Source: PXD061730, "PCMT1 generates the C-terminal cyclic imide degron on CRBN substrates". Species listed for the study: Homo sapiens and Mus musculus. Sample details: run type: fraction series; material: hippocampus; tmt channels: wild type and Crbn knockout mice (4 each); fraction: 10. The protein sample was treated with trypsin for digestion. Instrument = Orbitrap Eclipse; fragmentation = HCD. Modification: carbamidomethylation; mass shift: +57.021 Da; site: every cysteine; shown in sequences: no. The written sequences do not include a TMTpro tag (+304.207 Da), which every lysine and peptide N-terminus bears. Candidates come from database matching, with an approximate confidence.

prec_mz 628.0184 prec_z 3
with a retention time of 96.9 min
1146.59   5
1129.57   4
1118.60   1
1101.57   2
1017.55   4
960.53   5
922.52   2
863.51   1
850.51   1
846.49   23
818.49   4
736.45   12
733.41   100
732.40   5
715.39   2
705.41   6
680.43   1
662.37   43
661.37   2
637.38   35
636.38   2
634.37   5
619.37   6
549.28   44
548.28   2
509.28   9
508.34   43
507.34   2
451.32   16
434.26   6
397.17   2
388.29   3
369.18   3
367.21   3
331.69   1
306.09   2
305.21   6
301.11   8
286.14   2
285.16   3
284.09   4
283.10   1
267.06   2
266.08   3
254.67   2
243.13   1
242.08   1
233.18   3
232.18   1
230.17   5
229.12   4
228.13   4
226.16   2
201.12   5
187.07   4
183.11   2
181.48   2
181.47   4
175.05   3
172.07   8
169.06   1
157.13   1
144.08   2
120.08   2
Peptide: EDIAINGEVEGK
ID confidence: near certain, 99%
Modifications: only the fixed ones; Elemental formula: C69[13C]14H138N16[15N]4O28; Calculated mass: 1881.0341 Da; Matched intensity: 85%; Backbone bonds with an ion: 11 of 11; Protein: Neurofilament medium polypeptide (Nefm, P08553); Observed mass: 1881.033 Da; Order taken from the database: none
Matched peaks:
1146.59   5 [b8]
1129.57   4 [b8-NH3]
1118.60   1 [a8]
1101.57   2 [unknown]
1017.55   4 [b7]
960.53   5 [b6]
922.52   2 [y6]
863.51   1 [unknown]
850.51   1 [unknown]
846.49   23 [b5]
818.49   4 [a5]
736.45   12 [y4]
733.41   100 [b4]
732.40   5 [unknown]
715.39   2 [b4-H2O]
705.41   6 [a4]
680.43   1 [unknown]
662.37   43 [b3]
661.37   2 [unknown]
637.38   35 [y3]
636.38   2 [unknown]
634.37   5 [a3]
619.37   6 [y3-H2O]
549.28   44 [b2]
548.28   2 [unknown]
509.28   9 [unknown]
508.34   43 [y2]
507.34   2 [unknown]
451.32   16 [y1]
434.26   6 [b1]
397.17   2 [unknown]
388.29   3 [unknown]
369.18   3 [unknown]
367.21   3 [unknown]
331.69   1 [unknown]
306.09   2 [unknown]
305.21   6 [whole tag]
301.11   8 [internal-NGE]
286.14   2 [internal-GEV]
285.16   3 [internal-ING]
284.09   4 [unknown]
283.10   1 [internal-NGE-H2O]
267.06   2 [unknown]
266.08   3 [unknown]
254.67   2 [y2(2+)]
243.13   1 [unknown]
242.08   1 [unknown]
233.18   3 [unknown]
232.18   1 [unknown]
230.17   5 [unknown]
229.12   4 [internal-DI]
228.13   4 [internal-IN]
226.16   2 [y1(2+)]
201.12   5 [internal-DI-CO]
187.07   4 [internal-GE]
183.11   2 [unknown]
181.48   2 [unknown]
181.47   4 [unknown]
175.05   3 [unknown]
172.07   8 [internal-NG]
169.06   1 [internal-GE-H2O]
157.13   1 [unknown]
144.08   2 [internal-NG-CO]
120.08   2 [unknown]